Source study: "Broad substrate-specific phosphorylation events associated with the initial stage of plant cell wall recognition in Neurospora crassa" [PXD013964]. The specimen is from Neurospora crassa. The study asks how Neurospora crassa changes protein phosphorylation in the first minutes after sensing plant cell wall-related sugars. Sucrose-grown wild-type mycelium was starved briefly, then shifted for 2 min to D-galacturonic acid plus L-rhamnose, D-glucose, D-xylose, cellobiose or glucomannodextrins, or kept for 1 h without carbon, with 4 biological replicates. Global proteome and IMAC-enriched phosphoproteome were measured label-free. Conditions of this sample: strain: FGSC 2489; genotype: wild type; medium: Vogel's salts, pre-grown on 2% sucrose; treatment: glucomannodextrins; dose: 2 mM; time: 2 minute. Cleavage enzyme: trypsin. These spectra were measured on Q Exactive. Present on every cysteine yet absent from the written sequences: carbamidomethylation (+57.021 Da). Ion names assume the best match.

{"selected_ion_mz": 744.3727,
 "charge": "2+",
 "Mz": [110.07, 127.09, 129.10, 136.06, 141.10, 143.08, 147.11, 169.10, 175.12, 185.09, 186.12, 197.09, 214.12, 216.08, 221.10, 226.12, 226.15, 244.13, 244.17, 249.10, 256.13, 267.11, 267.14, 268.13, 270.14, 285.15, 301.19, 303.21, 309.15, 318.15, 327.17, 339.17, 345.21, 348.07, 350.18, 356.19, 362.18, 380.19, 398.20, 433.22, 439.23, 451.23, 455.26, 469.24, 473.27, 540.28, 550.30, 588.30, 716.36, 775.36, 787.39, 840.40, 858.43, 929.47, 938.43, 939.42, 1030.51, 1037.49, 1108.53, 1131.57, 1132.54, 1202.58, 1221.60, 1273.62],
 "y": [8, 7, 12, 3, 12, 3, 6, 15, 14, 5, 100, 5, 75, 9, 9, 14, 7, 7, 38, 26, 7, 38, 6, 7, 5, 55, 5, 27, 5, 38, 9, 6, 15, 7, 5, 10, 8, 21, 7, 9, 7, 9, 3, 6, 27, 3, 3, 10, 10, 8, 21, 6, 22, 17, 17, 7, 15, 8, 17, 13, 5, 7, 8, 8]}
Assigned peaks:
175.12: y1
303.21: y2
775.36: y7
938.43: y8
1037.49: y9
1108.53: y10
1221.60: y11
267.11: b2
380.19: b3
451.23: b4
550.30: b5
249.10: b2-H2O
362.18: b3-H2O
433.22: b4-H2O
110.07: imm H
Suggested sequence: EHIAVYGEGNDKR
Match confidence: 90%
Molecular formula: C63H98N20O22; Error: +9.7 ppm; Explained intensity: 24%; Backbone bonds with an ion: 7 of 12; From protein: Glutamine synthetase (gln-1, Q86ZF9); Measured neutral mass: 1486.731 Da; Order not shown by the fragments: E1-H2, G7-D11